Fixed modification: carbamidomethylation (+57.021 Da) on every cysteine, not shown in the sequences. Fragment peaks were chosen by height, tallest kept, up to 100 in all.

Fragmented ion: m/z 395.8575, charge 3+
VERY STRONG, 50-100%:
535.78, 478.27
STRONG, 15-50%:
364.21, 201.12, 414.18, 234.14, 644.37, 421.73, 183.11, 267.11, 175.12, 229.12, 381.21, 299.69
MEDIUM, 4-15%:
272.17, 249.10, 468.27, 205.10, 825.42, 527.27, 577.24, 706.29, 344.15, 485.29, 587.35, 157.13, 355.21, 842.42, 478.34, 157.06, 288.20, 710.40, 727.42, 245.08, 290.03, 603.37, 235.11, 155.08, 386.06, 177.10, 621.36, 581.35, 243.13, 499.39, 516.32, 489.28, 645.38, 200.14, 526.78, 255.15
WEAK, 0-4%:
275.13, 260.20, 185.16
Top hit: EHFYEVFSK (99%)
Modified residues: none | Molecular formula: C57H76N12O16 | Cleavages seen: 6 of 8 | Protein match: Imidazole glycerol phosphate synthase subunit HisF (hisF, O66567) | Taxon: Aquifex aeolicus | Neutral mass: 1184.551 Da
Identified fragments:
| m/z | ion |
|---|---|
| 234.14 | y2 |
| 381.21 | y3 |
| 267.11 | b2 |
| 414.18 | b3 |
| 577.24 | b4 |
| 706.29 | b5 |
| 249.10 | b2-H2O |

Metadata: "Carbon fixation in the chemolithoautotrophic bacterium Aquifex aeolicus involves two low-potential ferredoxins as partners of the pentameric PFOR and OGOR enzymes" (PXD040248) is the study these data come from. Sample: Aquifex aeolicus. Conditions of this sample: strain: VF5; material: cells; medium: SME mineral medium with thiosulfate under H2/CO2; time: late exponential phase; extract: total protein extract (5% SDS), S-Trap digestion. Protease for the digest: trypsin. Precursors were fragmented using HCD; instrument: Q Exactive.